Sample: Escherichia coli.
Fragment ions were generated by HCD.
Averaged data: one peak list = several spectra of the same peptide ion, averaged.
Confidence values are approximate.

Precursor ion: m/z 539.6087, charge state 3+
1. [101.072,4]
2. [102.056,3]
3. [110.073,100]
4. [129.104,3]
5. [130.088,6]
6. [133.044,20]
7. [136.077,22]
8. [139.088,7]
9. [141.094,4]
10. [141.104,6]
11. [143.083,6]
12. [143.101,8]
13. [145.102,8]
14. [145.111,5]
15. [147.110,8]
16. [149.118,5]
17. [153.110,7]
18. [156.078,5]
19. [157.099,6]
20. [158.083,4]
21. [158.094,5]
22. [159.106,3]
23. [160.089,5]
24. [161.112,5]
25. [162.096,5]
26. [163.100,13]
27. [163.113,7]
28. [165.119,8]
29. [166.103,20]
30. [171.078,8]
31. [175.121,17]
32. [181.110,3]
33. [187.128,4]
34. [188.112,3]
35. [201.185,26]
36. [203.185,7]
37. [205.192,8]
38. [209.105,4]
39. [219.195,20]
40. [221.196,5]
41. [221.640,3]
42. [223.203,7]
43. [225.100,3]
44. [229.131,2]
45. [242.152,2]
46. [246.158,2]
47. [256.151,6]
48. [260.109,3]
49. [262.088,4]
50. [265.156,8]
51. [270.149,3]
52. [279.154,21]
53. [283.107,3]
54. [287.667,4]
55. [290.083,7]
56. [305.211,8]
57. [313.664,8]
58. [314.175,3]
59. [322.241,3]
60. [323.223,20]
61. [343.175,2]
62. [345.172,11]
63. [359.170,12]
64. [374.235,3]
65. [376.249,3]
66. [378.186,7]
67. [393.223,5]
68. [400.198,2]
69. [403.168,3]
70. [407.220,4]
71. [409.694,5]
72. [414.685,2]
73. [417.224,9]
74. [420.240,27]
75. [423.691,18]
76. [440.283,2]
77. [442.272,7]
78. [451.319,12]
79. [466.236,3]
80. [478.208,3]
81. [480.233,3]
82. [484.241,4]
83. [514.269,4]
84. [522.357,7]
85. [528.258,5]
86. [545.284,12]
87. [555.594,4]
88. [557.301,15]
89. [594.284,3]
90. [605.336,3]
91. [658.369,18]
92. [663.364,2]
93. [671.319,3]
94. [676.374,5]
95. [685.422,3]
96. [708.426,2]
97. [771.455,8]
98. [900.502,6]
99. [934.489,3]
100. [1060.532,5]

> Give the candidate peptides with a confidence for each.
[+304.2054]-N[+0.9840]HC[+57.0215]EILQGNAR, probability 99%

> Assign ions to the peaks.
175.121 (y1); 246.158 (y2); 417.224 (y4); 545.284 (y5); 658.369 (y6); 771.455 (y7); 900.502 (y8); 1060.532 (y9); 420.240 (b1); 557.301 (b2); 279.154 (b2^2); 359.170 (b3^2); 423.691 (b4^2); 480.233 (b5^2); 158.094 (y1-NH3); 229.131 (y2-NH3); 343.175 (y3-NH3); 400.198 (y4-NH3); 528.258 (y5-NH3); 270.149 (b2-H2O^2); 414.685 (b4-H2O^2); 403.168 (internal C[+57.0215]EI); 101.072 (imm. Q); 102.056 (imm. E); 110.073 (imm. H); 133.044 (imm. C(cam)); 305.211 (tag ion)